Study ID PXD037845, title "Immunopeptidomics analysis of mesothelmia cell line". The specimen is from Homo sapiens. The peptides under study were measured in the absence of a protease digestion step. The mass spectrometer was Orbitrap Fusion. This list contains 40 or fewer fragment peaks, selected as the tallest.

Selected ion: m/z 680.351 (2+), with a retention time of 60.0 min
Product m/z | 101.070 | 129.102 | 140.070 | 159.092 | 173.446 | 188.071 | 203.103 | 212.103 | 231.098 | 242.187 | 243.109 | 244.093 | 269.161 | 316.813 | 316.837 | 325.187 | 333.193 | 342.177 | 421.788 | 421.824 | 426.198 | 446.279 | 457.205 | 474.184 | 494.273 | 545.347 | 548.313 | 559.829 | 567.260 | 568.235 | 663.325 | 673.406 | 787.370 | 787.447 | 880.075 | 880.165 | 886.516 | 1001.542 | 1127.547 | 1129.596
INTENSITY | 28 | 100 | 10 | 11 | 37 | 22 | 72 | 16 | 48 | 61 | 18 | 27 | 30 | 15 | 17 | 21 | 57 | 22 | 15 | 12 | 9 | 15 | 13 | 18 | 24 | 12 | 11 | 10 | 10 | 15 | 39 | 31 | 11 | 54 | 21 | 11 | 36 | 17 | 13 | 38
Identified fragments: a2 203.103 | y2 333.193 | y7 787.447 | b2 231.098 | y10 1129.596 | y8 886.516 | y6 673.406 | Q immonium 101.070 | int VNGA 342.177 | int NGA 243.109 | b4 474.184 | y9 1001.542 | y3 446.279 | int QDVN 457.205 | y4 545.347 | W immonium 159.092
Peptide: TEQDVNGAVLKW
Est. probability: 99%
Modified residues: none; Chemical formula: C60H94N16O20; Matched intensity: 47%; Backbone bonds with an ion: 8 of 11; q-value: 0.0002; Protein match: Sterile alpha motif domain-containing protein 9 (SAMD9, Q5K651); Position in protein: 37-48; Organism: Homo sapiens; Precursor neutral mass: 1358.687 Da; Residues the ladder does not order: T1-E2, G7-A8, K11-W12